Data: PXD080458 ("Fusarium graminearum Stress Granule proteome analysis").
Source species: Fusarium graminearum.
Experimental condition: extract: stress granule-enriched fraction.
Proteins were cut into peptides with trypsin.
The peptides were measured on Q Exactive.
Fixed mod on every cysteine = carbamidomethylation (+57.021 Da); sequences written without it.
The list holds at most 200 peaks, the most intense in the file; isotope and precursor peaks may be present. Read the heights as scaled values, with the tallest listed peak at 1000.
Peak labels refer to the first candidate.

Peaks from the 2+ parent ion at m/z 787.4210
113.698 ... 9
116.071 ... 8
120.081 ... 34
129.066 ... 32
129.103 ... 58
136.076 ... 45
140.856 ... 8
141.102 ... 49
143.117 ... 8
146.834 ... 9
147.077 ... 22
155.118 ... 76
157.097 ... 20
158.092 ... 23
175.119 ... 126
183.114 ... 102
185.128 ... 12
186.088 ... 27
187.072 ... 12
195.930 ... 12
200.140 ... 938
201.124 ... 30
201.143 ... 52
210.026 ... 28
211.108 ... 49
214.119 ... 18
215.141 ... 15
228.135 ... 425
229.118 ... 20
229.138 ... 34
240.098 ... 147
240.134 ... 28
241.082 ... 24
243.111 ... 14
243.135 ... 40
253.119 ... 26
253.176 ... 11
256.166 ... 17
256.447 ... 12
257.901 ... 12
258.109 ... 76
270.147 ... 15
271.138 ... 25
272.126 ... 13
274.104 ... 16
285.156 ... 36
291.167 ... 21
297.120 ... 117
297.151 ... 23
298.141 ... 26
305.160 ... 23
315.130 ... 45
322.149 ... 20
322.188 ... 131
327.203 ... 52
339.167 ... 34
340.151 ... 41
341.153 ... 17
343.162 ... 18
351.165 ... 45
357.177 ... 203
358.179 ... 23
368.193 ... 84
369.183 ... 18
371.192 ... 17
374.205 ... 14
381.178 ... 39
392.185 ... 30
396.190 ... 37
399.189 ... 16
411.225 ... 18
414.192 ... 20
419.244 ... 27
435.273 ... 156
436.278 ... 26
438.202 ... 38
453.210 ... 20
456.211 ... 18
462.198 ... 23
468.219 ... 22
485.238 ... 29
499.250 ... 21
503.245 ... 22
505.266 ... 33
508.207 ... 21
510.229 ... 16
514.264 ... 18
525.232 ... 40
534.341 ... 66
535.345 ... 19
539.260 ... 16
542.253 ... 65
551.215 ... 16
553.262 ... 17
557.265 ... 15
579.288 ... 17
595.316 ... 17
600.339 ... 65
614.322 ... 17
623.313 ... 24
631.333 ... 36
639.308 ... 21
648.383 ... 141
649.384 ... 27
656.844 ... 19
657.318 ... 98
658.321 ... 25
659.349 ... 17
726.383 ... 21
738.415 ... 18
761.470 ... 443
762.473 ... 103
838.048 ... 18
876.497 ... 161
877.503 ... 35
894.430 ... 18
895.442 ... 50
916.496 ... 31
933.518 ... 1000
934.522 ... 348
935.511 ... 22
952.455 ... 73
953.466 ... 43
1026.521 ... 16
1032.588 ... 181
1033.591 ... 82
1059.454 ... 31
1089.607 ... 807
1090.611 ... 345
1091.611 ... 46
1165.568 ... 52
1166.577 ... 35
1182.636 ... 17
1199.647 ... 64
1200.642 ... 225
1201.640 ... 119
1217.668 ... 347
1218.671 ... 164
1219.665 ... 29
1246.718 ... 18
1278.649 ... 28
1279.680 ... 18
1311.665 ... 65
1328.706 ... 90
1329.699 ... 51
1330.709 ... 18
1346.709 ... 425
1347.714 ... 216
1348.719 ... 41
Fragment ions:
  120.081 F immonium
  129.103 internal GV-CO
  157.097 internal GV
  158.092 y1-NH3
  175.119 y1
  186.088 internal QG
  200.140 a2
  201.124 internal DL-CO
  201.143 a2 iso1
  211.108 b2-NH3
  214.119 internal NV
  215.141 internal IE-CO
  228.135 b2
  229.118 internal DL
  229.138 b2 iso1
  240.098 internal EQ-H2O
  243.135 internal IE
  258.109 internal EQ
  272.126 internal VGD
  285.156 internal QGV
  297.120 internal EQG-H2O
  305.160 y2-NH3
  315.130 internal EQG
  322.188 y2
  327.203 internal LNV
  339.167 b3-H2O
  340.151 b3-NH3
  341.153 b3-NH3 iso1
  343.162 internal DLN
  357.177 b3
  358.179 b3 iso1
  371.192 internal IEQ
  435.273 y3
  436.278 y3 iso1
  485.238 b4
  514.264 a5
  525.232 b5-NH3
  534.341 y4
  535.345 y4 iso1
  542.253 b5
  623.313 b6-H2O
  648.383 y5
  649.384 y5 iso1
  761.470 y6
  762.473 y6 iso1
  876.497 y7
  877.503 y7 iso1
  916.496 y8-NH3
  933.518 y8
  934.522 y8 iso1
  1032.588 y9
  1033.591 y9 iso1
  1089.607 y10
  1090.611 y10 iso1
  1091.611 y10 iso2
  1199.647 y11-H2O
  1200.642 y11-NH3
  1201.640 y11-NH3 iso1
  1217.668 y11
  1218.671 y11 iso1
  1219.665 y11 iso2
  1328.706 y12-H2O
  1329.699 y12-H2O iso1
  1330.709 y12-H2O iso2
  1346.709 y12
  1347.714 y12 iso1
  1348.719 y12 iso2
Peptide call: NIEQGVGDLNVLFR (very high)
Theoretical neutral mass: 1572.8260 Da; Mass error: +0.9 ppm; Bond coverage: 12 of 13; From protein: t-SNARE coiled-coil homology domain-containing protein (FUG_LOCUS474713, A0A2H3HG24); Protein positions: 178-191; Neutral mass: 1572.827 Da; Order not fixed by the main ion series: N1-I2